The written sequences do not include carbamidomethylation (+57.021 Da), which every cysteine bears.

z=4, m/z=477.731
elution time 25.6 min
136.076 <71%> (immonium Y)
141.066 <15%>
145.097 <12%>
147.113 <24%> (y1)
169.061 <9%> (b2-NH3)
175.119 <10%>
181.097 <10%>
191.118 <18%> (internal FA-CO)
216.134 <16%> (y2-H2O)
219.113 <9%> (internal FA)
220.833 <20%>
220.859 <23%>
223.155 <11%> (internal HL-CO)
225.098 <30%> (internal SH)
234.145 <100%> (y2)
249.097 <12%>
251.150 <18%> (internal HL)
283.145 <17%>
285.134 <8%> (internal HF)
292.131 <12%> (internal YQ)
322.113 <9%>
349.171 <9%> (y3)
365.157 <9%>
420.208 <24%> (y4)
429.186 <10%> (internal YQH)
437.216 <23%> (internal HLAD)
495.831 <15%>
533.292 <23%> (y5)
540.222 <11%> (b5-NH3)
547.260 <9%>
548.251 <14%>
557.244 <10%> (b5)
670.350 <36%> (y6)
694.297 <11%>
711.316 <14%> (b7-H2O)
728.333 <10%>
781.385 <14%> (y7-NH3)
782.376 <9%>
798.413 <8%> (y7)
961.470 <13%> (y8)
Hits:
  ANSHFATAFYQHLADSK | confident
Mods: none
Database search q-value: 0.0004
Protein: Antithrombin-III (SERPINC1, P41361)
Residues: 87-103
Organism: Bos taurus
Precursor neutral mass: 1906.895 Da
Order not shown by the fragments: A1-F5, A6-F9

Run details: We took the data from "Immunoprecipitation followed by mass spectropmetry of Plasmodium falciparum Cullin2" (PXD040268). The sample derives from Plasmodium falciparum 3D7. Proteolysis was carried out with trypsin. MS2 spectra: HCD, acquired on Q Exactive HF.